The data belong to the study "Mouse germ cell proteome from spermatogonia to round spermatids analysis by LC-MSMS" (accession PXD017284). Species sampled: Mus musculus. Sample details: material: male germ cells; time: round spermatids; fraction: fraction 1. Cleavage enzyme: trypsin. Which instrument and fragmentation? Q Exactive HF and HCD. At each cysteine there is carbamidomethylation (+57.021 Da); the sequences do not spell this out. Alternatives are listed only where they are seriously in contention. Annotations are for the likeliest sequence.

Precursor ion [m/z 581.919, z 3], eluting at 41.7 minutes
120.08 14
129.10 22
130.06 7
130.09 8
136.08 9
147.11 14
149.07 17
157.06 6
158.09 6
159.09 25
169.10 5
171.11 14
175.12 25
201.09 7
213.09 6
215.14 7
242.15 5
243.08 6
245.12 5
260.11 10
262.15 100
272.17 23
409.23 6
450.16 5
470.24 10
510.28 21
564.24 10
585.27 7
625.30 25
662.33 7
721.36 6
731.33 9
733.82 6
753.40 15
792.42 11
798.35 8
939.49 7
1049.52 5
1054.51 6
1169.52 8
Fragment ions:
175.12 → y1+
272.17 → y2+
409.23 → y3+
510.28 → y4+
625.30 → y5+
753.40 → y6+
939.49 → y7+
470.24 → y7++
1054.51 → y8+
1169.52 → y9+
585.27 → y9++
260.11 → b2+
158.09 → y1-NH3+
733.82 → y11-H2O++
798.35 → y12-NH3++
243.08 → b2-NH3+
159.09 → imm W
Best match: MQEWDDWKDTHPR
Assignment confidence: confident
Modifications: none
Chemical formula: C76H106N22O24S
Calculated monoisotopic mass: 1742.7471 Da
Intensity explained: 42%
Bonds covered: 10 of 12
Neutral mass: 1742.735 Da
Order not shown by the fragments: M1-Q2, E3-W4